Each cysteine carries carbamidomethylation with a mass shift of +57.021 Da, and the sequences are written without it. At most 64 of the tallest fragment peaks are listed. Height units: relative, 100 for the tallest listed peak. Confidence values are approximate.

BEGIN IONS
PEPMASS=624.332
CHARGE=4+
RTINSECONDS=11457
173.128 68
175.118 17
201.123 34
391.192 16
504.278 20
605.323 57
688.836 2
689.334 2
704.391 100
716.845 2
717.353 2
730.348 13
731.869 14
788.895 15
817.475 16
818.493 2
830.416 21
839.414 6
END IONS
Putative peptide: TVVDGIAHIHASFNNTIVTITDR
Confidence: very likely
Mods: none
Chemical formula: C109H176N32O35
Calculated mass: 2493.2976 Da
Share of listed intensity explained: 95%
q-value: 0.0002
Organism: Pseudomonas putida
Neutral mass: 2493.299 Da
Residues the ladder does not order: T1-V2, V3-N14, T21-D22
Fragment assignments:
y1: 175.118
y3: 391.192
y4: 504.278
y5: 605.323
y6: 704.391
y7: 817.475
b2: 201.123
b14^2+: 731.869
b15^2+: 788.895
b16^2+: 839.414
b16-18^2+: 830.416
a2: 173.128

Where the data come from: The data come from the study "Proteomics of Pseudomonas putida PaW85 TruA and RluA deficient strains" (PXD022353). Source organism: Pseudomonas putida KT2440. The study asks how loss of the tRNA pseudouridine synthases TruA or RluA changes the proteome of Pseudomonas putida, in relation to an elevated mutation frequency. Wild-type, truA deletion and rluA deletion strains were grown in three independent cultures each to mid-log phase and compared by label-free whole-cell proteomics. The protein sample was treated with trypsin for digestion. The peptides were measured on LTQ Orbitrap XL.